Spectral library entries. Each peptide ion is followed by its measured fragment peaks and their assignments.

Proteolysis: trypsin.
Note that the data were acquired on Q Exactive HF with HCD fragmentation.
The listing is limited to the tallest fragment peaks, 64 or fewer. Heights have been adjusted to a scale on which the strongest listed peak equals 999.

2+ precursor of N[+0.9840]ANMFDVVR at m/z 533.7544
102.055  33
104.053  69 imm. M
115.087  23
120.081  297 imm. F
129.103  64
130.086  23
136.076  85
141.066  157
147.113  28
153.066  21
158.093  62 y1-NH3
159.077  999 a2
159.092  23
170.092  156
175.119  470 y1
186.088  95 internal AN
187.071  402 b2
213.975  44
213.987  68
215.139  154
218.096  109 internal NM-CO
229.064  31
235.108  28
243.134  84
246.091  62 internal NM
251.120  23
257.161  109 y2-NH3
261.124  25
266.077  23
273.179  19
274.187  138 y2
283.104  55 b3-H2O
300.101  24
300.172  24
301.114  357 b3
301.174  61
302.664  153
302.685  47
356.157  21
362.170  22 internal FDV
373.256  357 y3
388.230  32
432.155  57 b4
487.299  26
488.283  490 y4
588.356  25
618.321  23 y5-NH3
634.369  28
635.352  861 y5
675.387  26
676.390  33
691.392  34
762.426  33
766.392  331 y6
768.385  24
776.381  20
821.447  19
822.453  33
823.460  168
863.407  160 y7-NH3
880.434  286 y7
952.496  71
961.451  22
962.438  65
ID confidence: 0.99